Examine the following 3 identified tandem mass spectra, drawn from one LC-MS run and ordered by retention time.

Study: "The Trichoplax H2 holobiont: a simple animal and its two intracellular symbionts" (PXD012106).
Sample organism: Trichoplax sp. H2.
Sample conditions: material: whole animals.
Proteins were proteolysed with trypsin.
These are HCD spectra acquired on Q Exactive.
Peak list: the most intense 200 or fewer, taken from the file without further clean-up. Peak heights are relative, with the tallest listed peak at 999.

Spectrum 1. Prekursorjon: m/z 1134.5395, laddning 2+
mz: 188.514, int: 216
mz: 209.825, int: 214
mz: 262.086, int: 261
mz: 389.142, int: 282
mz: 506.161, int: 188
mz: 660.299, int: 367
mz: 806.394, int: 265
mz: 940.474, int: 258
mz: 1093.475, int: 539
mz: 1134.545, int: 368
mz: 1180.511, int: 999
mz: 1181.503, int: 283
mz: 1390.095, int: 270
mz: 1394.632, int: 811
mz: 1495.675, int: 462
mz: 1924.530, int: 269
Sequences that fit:
* AVTC[+57.0215]LDLTTLSGDDTETNVSR [high]
Bonds covered: 6 of 20
What each peak is: 262.086: int TC[+57.0215] | 660.299: b6 | 806.394: y7 | 1093.475: y10 | 1180.511: y11 | 1394.632: y13 | 1495.675: y14

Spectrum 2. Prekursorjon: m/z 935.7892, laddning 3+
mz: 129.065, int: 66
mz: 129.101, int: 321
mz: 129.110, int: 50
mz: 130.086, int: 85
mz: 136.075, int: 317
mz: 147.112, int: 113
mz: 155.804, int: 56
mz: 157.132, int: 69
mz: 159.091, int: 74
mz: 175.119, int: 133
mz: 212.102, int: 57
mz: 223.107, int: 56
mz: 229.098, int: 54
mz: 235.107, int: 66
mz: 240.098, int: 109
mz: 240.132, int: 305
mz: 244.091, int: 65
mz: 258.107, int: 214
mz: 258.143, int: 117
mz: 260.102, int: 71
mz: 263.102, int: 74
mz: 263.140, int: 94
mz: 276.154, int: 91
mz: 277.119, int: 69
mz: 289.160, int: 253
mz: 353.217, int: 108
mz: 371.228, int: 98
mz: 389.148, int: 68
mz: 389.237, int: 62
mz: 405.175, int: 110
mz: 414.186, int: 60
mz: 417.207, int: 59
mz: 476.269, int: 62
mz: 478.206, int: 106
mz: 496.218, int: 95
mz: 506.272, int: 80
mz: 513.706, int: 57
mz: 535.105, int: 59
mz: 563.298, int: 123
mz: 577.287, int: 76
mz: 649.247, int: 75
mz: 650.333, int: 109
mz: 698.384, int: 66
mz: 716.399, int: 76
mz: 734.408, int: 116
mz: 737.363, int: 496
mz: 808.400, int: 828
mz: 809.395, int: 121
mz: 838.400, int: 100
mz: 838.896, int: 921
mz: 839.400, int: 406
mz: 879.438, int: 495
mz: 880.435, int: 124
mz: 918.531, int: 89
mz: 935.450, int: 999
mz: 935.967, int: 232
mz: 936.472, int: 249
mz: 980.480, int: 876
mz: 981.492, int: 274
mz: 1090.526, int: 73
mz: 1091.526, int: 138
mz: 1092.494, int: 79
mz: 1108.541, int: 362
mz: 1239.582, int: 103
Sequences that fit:
* EKLTYVALDFEQEMQTAASSSSLEK [very high]
Bonds covered: 16 of 24
What each peak is: 129.101: y1-H2O | 130.086: y1-NH3 | 136.075: Imm-Y | 147.112: y1 | 235.107: int DF-CO | 240.098: int EQ-H2O | 240.132: b2-H2O | 258.107: int EQ | 258.143: b2 | 263.102: int DF | 263.140: int YV | 276.154: y2 | 277.119: int FE | 353.217: b3-H2O | 371.228: b3 | 389.148: int QEM | 389.237: y3 | 405.175: int FEQ | 476.269: y4 | 563.298: y5 | 650.333: y6 | 716.399: b6-H2O | 734.408: b6 | 737.363: y7 | 808.400: y8 | 879.438: y9 | 880.435: y9 M+1 | 918.531: b8 | 980.480: y10 | 981.492: y10 M+1 | 1090.526: y11-H2O | 1091.526: y11-NH3 | 1108.541: y11 | 1239.582: y12

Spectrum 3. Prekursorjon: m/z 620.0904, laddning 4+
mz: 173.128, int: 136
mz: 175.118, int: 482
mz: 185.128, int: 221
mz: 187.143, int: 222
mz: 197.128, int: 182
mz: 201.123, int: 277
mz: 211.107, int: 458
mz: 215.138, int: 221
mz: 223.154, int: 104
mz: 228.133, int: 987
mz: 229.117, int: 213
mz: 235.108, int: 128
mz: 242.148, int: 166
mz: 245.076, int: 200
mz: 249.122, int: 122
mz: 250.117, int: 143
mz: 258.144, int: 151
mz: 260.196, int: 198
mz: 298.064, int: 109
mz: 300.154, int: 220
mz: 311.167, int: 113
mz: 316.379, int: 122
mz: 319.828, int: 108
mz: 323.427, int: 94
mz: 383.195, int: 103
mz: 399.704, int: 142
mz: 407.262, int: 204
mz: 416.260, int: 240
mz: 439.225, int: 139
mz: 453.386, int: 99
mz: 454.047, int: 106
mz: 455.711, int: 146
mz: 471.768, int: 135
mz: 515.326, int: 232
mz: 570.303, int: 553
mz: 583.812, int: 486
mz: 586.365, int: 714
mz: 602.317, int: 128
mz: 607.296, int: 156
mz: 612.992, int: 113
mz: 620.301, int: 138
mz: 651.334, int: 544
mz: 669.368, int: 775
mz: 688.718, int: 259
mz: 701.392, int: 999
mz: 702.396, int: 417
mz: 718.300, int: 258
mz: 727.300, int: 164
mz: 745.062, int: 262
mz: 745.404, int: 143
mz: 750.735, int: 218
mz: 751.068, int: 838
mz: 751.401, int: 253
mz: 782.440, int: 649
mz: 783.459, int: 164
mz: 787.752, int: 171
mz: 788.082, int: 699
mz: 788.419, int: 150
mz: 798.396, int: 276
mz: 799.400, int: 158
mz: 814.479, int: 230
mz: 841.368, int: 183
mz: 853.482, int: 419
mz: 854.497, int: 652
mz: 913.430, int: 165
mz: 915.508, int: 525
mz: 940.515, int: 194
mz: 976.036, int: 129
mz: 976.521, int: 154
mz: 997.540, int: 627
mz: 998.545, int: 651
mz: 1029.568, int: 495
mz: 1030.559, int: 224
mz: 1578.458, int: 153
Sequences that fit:
* VQADLDETKVVLHNTIDAVLQR [very high]
Bonds covered: 12 of 21
What each peak is: 175.118: y1 | 211.107: b2-NH3 | 228.133: b2 | 300.154: int ADL | 416.260: y3 | 515.326: y4 | 583.812: y10²⁺ | 586.365: y5 | 688.718: y18³⁺ | 701.392: y6 | 702.396: y6 M+1 | 750.735: y20³⁺ | 814.479: y7 | 915.508: y8 | 976.036: y17²⁺ | 1029.568: y9